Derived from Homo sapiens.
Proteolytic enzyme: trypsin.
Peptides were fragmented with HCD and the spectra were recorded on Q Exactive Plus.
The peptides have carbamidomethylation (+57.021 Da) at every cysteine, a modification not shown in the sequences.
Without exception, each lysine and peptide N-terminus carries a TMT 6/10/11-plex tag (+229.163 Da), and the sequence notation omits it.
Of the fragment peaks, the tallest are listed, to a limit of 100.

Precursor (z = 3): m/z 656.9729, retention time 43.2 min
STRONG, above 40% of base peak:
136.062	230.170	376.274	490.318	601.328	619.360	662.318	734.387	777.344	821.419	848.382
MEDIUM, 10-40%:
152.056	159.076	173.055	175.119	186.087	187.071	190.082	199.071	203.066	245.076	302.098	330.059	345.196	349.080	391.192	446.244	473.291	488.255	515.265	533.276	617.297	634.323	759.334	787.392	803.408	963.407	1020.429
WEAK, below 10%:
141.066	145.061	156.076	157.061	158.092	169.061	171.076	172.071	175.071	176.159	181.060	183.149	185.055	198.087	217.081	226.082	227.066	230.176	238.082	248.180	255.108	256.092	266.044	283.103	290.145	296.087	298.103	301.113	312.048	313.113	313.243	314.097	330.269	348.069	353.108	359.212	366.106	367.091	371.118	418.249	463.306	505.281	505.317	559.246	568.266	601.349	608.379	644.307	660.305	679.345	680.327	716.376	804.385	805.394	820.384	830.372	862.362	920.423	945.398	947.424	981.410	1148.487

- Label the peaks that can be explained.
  {"376.274": "y1 +K", "490.318": "y2 +N", "619.360": "y3 +E", "734.387": "y4 +D", "821.419": "y5 +S", "345.196": "b1 +D", "446.244": "b2 +T", "533.276": "b3 +S", "662.318": "b4 +E", "777.344": "b5 +N(deam)", "848.382": "b6 +A", "963.407": "b7 +D", "1020.429": "b8 +G", "1148.487": "b9 +Q", "473.291": "y2-NH3", "601.349": "y3-H2O", "716.376": "y4-H2O", "803.408": "y5-H2O", "804.385": "y5-NH3", "515.265": "b3-H2O", "644.307": "b4-H2O", "759.334": "b5-H2O", "830.372": "b6-H2O", "945.398": "b7-H2O", "418.249": "a2", "505.281": "a3", "634.323": "a4", "820.384": "a6", "145.061": "int DG-CO", "158.092": "int GQ-CO", "159.076": "int N(deam)A-CO", "173.055": "int DG", "175.071": "int SD-CO", "185.055": "int SD-H2O", "186.087": "int GQ", "187.071": "int N(deam)A", "199.071": "int SE-H2O", "203.066": "int SD", "217.081": "int SE", "227.066": "int EN(deam)-H2O", "245.076": "int EN(deam)", "301.113": "int DGQ", "302.098": "int N(deam)AD", "230.170": "whole tag"}

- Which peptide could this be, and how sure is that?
  DTSEN(deam)ADGQSDENK [99%]

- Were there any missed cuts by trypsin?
  There are none.

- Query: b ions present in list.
  b1, b2, b3, b4, b5, b6, b7, b8 and b9.

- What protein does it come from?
  Matrin-3 (MATR3, P43243), residues 757 to 770.

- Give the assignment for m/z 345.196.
  The peak at m/z 345.196 belongs to b1, i.e. the first residue (D), charge 1+.